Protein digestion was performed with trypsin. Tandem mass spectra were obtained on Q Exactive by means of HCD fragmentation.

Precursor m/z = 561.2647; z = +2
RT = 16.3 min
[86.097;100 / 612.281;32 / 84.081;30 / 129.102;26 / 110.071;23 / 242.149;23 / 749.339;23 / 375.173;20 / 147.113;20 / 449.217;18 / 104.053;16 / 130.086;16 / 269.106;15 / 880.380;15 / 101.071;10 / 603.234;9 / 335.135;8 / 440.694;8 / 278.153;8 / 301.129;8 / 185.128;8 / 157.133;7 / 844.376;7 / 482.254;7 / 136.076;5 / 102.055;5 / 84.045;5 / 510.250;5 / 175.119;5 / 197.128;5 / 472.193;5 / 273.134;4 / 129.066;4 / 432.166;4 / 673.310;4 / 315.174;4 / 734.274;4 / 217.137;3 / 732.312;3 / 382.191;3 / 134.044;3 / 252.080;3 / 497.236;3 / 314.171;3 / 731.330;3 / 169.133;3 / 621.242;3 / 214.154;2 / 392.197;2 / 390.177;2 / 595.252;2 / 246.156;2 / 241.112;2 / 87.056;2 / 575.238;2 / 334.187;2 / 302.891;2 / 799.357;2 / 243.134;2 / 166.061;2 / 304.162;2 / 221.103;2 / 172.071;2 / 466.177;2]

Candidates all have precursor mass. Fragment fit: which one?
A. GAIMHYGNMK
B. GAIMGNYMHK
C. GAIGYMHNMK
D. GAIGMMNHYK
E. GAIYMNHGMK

Candidate A, GAIMHYGNMK. Matches (b and y ions) = 15 for A, 8 for B, 9 for C, 6 for D and 8 for E.

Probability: 0.99
Fragment ions: 84.081 imm K-NH3, 86.097 imm L/I, 87.056 imm N, 101.071 a2, 104.053 imm M, 110.071 imm H, 129.066 b2, 129.102 y1-H2O, 130.086 y1-NH3, 136.076 imm Y, 147.113 y1, 157.133 int(AI-CO), 172.071 int(GN), 185.128 int(AI), 214.154 a3, 241.112 int(MH-CO), 242.149 b3, 269.106 int(MH), 273.134 int(HY-CO), 278.153 y2, 301.129 int(HY), 335.135 int(YGN), 375.173 y6²⁺, 382.191 int(IMH), 392.197 y3, 440.694 y7²⁺, 449.217 y4, 466.177 int(YGNM), 472.193 int(HYGN), 482.254 a5, 497.236 y8²⁺, 510.250 b5, 595.252 y5-NH3, 612.281 y5, 673.310 b6, 732.312 y6-NH3, 749.339 y6, 844.376 b8, 880.380 y7